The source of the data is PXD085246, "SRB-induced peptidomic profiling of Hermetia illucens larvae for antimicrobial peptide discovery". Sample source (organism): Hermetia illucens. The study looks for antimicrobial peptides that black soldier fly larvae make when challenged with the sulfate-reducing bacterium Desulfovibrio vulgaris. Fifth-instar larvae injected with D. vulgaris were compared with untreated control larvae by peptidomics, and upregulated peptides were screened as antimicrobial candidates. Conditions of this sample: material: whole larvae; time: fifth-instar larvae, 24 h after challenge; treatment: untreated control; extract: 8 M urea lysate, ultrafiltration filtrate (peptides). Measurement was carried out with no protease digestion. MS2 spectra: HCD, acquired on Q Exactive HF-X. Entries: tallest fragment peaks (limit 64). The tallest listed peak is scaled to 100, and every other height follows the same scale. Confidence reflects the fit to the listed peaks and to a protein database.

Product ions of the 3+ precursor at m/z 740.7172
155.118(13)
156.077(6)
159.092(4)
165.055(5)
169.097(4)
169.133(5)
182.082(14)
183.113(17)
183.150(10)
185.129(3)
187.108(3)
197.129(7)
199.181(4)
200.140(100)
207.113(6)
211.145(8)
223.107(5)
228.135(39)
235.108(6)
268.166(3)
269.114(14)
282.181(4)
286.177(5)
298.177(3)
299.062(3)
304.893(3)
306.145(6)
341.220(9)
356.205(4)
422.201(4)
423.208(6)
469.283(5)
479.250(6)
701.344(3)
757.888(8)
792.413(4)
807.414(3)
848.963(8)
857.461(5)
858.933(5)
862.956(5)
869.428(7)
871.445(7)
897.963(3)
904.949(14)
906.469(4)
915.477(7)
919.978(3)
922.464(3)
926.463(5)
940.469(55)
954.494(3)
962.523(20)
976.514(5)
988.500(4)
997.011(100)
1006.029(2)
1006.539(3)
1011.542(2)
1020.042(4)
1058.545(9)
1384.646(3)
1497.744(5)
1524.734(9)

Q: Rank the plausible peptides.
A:
1. NIIAAGRPWWERYQPISY (confident, 99%)

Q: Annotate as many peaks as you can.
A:
y16++ 997.01
a2 200.14
y15++ 940.47
b2 228.14
b9-NH3 962.52
y1 182.08
y2 269.11
y14++ 904.95
internal PI-CO 183.15
b3 341.22
y11 1524.73
internal PI 211.15
b14++ 871.45
y13++ 869.43
y4 479.25
b16++ 976.51
y7 926.46
internal AAGR 356.21
W immonium 159.09
b17++ 1020.04
y16-NH3++ 988.50
internal PIS 298.18
b15++ 919.98
b13++ 807.41
internal IA 185.13

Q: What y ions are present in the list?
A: y1, y2, y4, y7, y11, y13, y14, y15 and y16.

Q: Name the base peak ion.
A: The annotation at m/z 997.011 is y16++, which stands for the last 16 residues (IAAGRPWWERYQPISY), charge 2+.